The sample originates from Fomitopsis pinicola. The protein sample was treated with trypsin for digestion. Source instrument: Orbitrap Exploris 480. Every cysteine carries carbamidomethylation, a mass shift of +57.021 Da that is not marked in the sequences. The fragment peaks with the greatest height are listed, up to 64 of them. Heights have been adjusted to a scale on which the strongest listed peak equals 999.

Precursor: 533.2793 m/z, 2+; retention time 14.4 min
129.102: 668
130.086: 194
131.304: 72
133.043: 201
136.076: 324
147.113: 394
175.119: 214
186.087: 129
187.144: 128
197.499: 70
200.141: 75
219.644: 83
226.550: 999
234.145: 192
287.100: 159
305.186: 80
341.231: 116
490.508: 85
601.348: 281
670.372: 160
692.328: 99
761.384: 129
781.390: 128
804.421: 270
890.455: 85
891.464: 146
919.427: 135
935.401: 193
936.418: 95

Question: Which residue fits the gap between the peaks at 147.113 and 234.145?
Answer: It works out to 87.032, which fits serine (S) (residue mass 87.032).

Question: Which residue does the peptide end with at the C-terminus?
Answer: K, lysine.

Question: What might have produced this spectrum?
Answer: RLAPYCASK
Reliability: 99%

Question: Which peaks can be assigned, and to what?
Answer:
129.10	y1-H2O
130.09	y1-NH3
133.04	imm(C(cam))
136.08	imm(Y)
147.11	y1
219.64	b4++
234.15	y2
305.19	y3
341.23	b3
601.35	b5
761.38	b6
919.43	b8

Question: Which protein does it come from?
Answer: 3-oxoacyl-[acyl-carrier-protein] reductase (FOMPIDRAFT_86454, S8DQG9, Fomitopsis schrenkii), residues 147 to 155.

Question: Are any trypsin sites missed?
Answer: The number of missed sites is 1: after R1.